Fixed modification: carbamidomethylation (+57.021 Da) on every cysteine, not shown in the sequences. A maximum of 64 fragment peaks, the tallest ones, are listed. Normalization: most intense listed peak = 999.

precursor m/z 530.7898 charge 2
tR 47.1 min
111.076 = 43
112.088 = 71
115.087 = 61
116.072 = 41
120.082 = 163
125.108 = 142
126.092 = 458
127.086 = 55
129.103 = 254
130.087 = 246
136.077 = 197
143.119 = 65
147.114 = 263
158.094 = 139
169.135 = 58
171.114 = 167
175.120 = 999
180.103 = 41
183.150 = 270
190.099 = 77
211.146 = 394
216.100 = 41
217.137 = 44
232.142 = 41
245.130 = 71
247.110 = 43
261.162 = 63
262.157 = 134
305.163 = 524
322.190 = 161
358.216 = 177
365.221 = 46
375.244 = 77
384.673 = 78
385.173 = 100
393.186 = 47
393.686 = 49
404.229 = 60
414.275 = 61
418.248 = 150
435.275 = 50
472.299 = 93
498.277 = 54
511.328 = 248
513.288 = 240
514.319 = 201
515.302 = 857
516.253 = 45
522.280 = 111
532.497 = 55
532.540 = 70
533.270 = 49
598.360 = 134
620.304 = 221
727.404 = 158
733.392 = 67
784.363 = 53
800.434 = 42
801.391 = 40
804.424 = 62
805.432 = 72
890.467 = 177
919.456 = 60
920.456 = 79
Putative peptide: [+42.0106]-KYESPPGIK 70%; alternatively K[+42.0106]YESPPGIK 20%
The fragments leave the site open.
Source protein: Apolipophorin protein (I, G1UIS8)
Position in protein: 99-107
Species: Bombyx mori
Neutral mass: 1059.565 Da
Peak annotations under the best match: 147.114: y1 | 129.103: y1-H2O | 511.328: y5 | 130.087: y1-NH3 | 136.077: imm. Y | 890.467: y8 | 171.114: b1 | 727.404: y7 | 598.360: y6 | 522.280: p-NH3^2+ | 143.119: a1 | 414.275: y4 | 784.363: b7-NH3 | 365.221: internal PPGI | 801.391: b7

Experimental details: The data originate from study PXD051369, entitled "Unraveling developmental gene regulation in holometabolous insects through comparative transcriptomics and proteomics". Sample species: Bombyx mori. Sample conditions: material: whole animal; time: egg, freshly laid (white); stage: egg. Proteolysis was carried out with trypsin. Instrument and fragmentation method: Orbitrap Exploris 480, HCD.